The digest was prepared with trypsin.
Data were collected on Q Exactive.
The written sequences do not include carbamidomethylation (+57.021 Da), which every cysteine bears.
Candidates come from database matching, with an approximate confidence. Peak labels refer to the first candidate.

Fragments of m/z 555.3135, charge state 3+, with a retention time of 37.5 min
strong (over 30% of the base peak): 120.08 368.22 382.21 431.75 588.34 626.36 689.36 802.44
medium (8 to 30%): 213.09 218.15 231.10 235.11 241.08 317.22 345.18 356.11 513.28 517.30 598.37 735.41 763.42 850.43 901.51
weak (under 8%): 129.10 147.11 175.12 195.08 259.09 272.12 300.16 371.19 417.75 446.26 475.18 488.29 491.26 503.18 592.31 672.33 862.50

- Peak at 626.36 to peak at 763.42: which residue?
  gap=137.06; residue=histidine (H); residue mass=137.06

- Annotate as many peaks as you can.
  y1+ +R	175.12
y4+ +SQT	491.26
y5+ +T	592.31
y6+ +P	689.36
y6++	345.18
y7+ +L	802.44
y8+ +V	901.51
b4+	513.28
b5+ +L	626.36
b6+ +H	763.42
b6++	382.21
b7+ +V	862.50
b7++	431.75
b8++ +L	488.29
y6-NH3+	672.33
a5+	598.37

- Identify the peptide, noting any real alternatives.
  RLENLHVLPTSQTR [99%]
Looks chimeric with: EEDFAAEVAK, 2+, precursor 554.76. Ions: y1+ 147.11, y2+ 218.15, b2+ 259.09, y3+ 317.22, y4+ 446.26, y5+ 517.30, y6+ 588.34, y7+ 735.41, y8+ 850.43